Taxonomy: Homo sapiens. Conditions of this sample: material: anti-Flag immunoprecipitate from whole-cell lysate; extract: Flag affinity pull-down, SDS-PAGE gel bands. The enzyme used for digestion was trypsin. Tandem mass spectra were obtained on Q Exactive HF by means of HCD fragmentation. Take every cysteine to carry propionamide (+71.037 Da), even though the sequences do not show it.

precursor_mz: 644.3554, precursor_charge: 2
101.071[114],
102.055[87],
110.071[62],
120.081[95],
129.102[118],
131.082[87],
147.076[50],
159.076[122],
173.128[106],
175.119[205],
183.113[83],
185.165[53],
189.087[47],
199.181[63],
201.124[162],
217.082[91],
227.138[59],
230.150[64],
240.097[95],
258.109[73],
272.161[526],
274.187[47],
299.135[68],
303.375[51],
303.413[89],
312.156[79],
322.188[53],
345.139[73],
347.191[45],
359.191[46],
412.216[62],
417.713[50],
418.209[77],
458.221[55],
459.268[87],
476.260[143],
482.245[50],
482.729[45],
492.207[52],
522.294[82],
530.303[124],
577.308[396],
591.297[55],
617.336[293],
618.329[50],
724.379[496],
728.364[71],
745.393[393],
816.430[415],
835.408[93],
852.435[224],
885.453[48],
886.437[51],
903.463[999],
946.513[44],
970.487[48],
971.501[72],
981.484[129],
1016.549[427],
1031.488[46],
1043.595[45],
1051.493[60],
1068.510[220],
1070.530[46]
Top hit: SAILSAQSAANVR, 99%
Mods: none | Chemical formula: C53H94N18O19 | Calculated mass: 1286.6943 Da | Backbone bonds with an ion: 10 of 12 | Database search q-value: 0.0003 | Source protein: Calcineurin-binding protein cabin-1 (CABIN1, Q9Y6J0) | Location: 2174-2186 | Species: Homo sapiens | Observed mass: 1286.696 Da
Peak assignments:
175.119 → y1
274.187 → y2
459.268 → y4
530.303 → y5
617.336 → y6
745.393 → y7
816.430 → y8
903.463 → y9
1016.549 → y10
159.076 → b2
272.161 → b3
728.364 → y7-NH3
885.453 → y9-H2O
886.437 → y9-NH3
131.082 → a2
173.128 → internal LS-CO
183.113 → internal LS-H2O
201.124 → internal LS
101.071 → Q immonium